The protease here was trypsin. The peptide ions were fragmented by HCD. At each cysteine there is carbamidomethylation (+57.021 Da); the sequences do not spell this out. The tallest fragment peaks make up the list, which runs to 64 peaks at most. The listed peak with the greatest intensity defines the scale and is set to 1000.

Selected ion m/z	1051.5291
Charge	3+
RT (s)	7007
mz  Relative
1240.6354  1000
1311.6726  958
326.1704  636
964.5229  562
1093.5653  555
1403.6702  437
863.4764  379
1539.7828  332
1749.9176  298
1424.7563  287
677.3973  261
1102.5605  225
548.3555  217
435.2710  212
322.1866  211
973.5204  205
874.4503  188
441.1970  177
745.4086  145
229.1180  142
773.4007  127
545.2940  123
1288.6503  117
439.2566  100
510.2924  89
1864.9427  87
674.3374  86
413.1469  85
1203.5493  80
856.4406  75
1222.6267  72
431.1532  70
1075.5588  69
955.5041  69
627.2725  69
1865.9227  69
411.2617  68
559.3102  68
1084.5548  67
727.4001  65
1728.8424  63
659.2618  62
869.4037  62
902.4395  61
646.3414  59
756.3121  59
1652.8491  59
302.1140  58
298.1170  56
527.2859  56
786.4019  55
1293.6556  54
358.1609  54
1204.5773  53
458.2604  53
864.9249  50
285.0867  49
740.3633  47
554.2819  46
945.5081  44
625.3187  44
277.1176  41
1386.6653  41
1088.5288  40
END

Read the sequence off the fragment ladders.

Neutral precursor mass: 3151.565 Da, from m/z 1051.5291 at charge 3+.

y ions in order from the C-terminus, measured from water plus a proton (19.018):
y2 322.1866: +303.1688 = perhaps F + R (order unknown)
y3 435.2710: +113.0844 = L/I
y4 548.3555: +113.0845 = L/I
y5 677.3973: +129.0418 = E
y6 863.4764: +186.0791 = W
y7 964.5229: +101.0465 = T
y8 1093.5653: +129.0424 = E
y9 1240.6354: +147.0701 = F
y10 1311.6726: +71.0372 = A
y11 1424.7563: +113.0837 = L/I
y12 1539.7828: +115.0265 = D
y14 1749.9176: +210.1348 = perhaps L/I + P (order unknown)
y15 1864.9427: +115.0251 = D
Last y ion to MH+: 1287.63 = a stretch of undetermined residues

b series, read from the N-terminus, starting from a proton (1.007):
b ion 458.2604: +457.2531 = a stretch of undetermined residues
b ion 559.3102: +101.0498 = T
b ion 646.3414: +87.0312 = S
b ion 745.4086: +99.0672 = V
b ion 874.4503: +129.0417 = E
b ion 973.5204: +99.0701 = V
b ion 1102.5605: +129.0401 = E
b ion 1288.6503: +186.0898 = W
b ion 1403.6702: +115.0199 = D
b ion 1728.8424: +325.1722 = a stretch of undetermined residues

So far the sequence reads [457.2531]TSVEVEWD[210.1348]DLAFETWELL[303.1688], with masses in place of the unread parts. I and L are not distinguished.

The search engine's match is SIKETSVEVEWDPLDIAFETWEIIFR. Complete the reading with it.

457.2531 Da is SIKE, whose residues add up to 457.254.
210.1348 Da is PL, whose residues add up to 210.137.
303.1688 Da is FR, whose residues add up to 303.170.
Calculated mass 3151.575 Da; observed 3151.565 Da.

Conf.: 99%
Fragment annotation: y2 +FR at 322.1866, y3 +I at 435.2710, y4 +I at 548.3555, y5 +E at 677.3973, y6 +W at 863.4764, y7 +T at 964.5229, y8 +E at 1093.5653, y9 +F at 1240.6354, y10 +A at 1311.6726, y11 +I at 1424.7563, y12 +D at 1539.7828, y14 +PL at 1749.9176, y15 +D at 1864.9427, b4 at 458.2604, b5 +T at 559.3102, b6 +S at 646.3414, b7 +V at 745.4086, b8 +E at 874.4503, b9 +V at 973.5204, b10 +E at 1102.5605, b11 +W at 1288.6503, b12 +D at 1403.6702, b15 +PLD at 1728.8424, b15^2 at 864.9249, y8-H2O at 1075.5588, y9-H2O at 1222.6267, y10-H2O at 1293.6556, b7-H2O at 727.4001, b8-H2O at 856.4406, b9-H2O at 955.5041, b10-H2O at 1084.5548, int. VE at 229.1180, int. FE at 277.1176, int. WD at 302.1140, int. DPL at 326.1704, int. EVE at 358.1609, int. EWD-H2O at 413.1469, int. EWD at 431.1532, int. PLDI at 439.2566, int. DPLD at 441.1970, int. PLDIA at 510.2924